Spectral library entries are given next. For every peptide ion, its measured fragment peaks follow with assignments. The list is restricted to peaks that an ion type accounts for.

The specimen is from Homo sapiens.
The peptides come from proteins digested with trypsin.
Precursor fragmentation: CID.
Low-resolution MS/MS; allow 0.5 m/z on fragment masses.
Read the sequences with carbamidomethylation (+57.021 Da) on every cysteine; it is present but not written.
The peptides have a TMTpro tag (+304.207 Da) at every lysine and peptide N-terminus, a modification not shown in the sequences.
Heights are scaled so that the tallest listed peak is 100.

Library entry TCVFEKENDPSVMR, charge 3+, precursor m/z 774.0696
571.47 3 y5-H2O
589.47 59 y5
590.45 8 y5 iso1
665.44 3 b3
687.63 3 b6²⁺
690.56 2 y9²⁺
752.26 10 b7²⁺
809.34 2 b8²⁺
866.68 100 b9²⁺
941.49 3 b5
1008.37 2 b12²⁺
1073.88 3 b13²⁺
Match confidence: 99%

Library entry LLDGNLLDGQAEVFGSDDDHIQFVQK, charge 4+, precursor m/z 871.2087
290.37 4 y2²⁺
413.40 5 y4²⁺
451.50 23 y1
465.95 15 b6²⁺
522.56 13 b7²⁺
531.50 7 b2
562.51 7 y2-NH3
579.58 50 y2
580.58 11 y2 iso1
678.66 8 y3
775.26 17 y10²⁺
808.61 5 y4-NH3
818.76 35 y11²⁺
822.27 41 b13²⁺
825.74 6 y4
847.29 100 y12²⁺
886.72 8 b14-H2O²⁺
895.77 17 b14²⁺
911.81 15 y13-H2O²⁺
920.83 78 y13²⁺
924.38 9 b15²⁺
930.75 18 b6
931.78 7 b6 iso1
953.69 4 y5
970.41 38 y14²⁺
1034.94 30 y15²⁺
1043.85 15 b7
1044.79 8 b7 iso1
1070.51 25 y16²⁺
1158.91 9 b8
1159.88 4 b8 iso1
1163.06 11 y18²⁺
1220.26 7 y19²⁺
1265.61 13 b21²⁺
1452.37 6 b24²⁺
Match confidence: 99%

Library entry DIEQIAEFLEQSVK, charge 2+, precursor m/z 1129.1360
420.29 41 b1
451.39 100 y1
452.42 19 y1 iso1
533.39 19 b2
550.42 26 y2
551.45 12 y2 iso1
637.45 52 y3
638.51 20 y3 iso1
662.48 42 b3
663.56 17 b3 iso1
748.59 18 y4-NH3
765.66 41 y4
766.55 15 y4 iso1
790.56 63 b4
791.50 42 b4 iso1
876.67 25 y5-H2O
877.70 15 y5-H2O iso1
894.65 52 y5
895.72 36 y5 iso1
903.66 91 b5
904.67 59 b5 iso1
974.73 54 b6
975.73 40 b6 iso1
1007.79 48 y6
1008.75 29 y6 iso1
1103.76 69 b7
1154.84 45 y7
1250.87 59 b8
1283.90 74 y8
1354.96 66 y9
1363.89 45 b9
1364.99 48 b9 iso1
1468.06 16 y10
1492.96 32 b10
1596.09 16 y11
1621.09 18 b11
1789.18 20 b13-H2O
Match confidence: 99%